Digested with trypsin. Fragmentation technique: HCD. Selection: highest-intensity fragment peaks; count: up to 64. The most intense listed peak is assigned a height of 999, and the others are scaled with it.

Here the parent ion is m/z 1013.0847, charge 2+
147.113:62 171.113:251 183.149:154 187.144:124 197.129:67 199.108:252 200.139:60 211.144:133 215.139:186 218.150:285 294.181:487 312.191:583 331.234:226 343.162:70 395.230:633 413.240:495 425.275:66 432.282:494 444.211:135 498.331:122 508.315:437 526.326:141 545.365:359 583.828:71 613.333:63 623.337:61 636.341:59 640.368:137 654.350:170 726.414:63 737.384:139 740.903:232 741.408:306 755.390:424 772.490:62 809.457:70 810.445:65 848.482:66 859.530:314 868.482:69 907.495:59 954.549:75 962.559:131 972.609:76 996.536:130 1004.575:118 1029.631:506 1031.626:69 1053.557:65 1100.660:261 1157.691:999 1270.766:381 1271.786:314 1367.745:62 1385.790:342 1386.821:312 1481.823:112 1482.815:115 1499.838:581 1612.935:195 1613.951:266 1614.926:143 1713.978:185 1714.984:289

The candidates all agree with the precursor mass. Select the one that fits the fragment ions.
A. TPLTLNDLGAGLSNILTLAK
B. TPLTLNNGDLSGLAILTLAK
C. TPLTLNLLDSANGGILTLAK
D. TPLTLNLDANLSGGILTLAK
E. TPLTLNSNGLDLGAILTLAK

A = TPLTLNDLGAGLSNILTLAK.

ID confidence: 99%
Fragment annotation: 147.113 is y1 | 171.113 is a2 | 183.149 is internal PL-CO | 187.144 is internal LT-CO | 197.129 is internal LT-H2O | 199.108 is b2 | 200.139 is y2-H2O | 211.144 is internal PL | 215.139 is internal LT | 218.150 is y2 | 294.181 is b3-H2O | 312.191 is b3 | 331.234 is y3 | 343.162 is internal LND | 395.230 is b4-H2O | 413.240 is b4 | 425.275 is internal PLTL | 432.282 is y4 | 444.211 is internal TLND | 498.331 is a5 | 508.315 is b5-H2O | 526.326 is b5 | 545.365 is y5 | 623.337 is b6-NH3 | 640.368 is b6 | 654.350 is internal PLTLND | 737.384 is b7-H2O | 755.390 is b7 | 772.490 is y7 | 848.482 is y17-H2O^2 | 859.530 is y8 | 868.482 is b8 | 907.495 is b9-H2O | 962.559 is y19^2 | 972.609 is y9 | 996.536 is b10 | 1004.575 is prec-NH3^2 | 1029.631 is y10 | 1053.557 is b11 | 1100.660 is y11 | 1157.691 is y12 | 1270.766 is y13 | 1385.790 is y14 | 1481.823 is y15-H2O | 1482.815 is y15-NH3 | 1499.838 is y15 | 1612.935 is y16 | 1613.951 is y16 M+1 | 1713.978 is y17 | 1714.984 is y17 M+1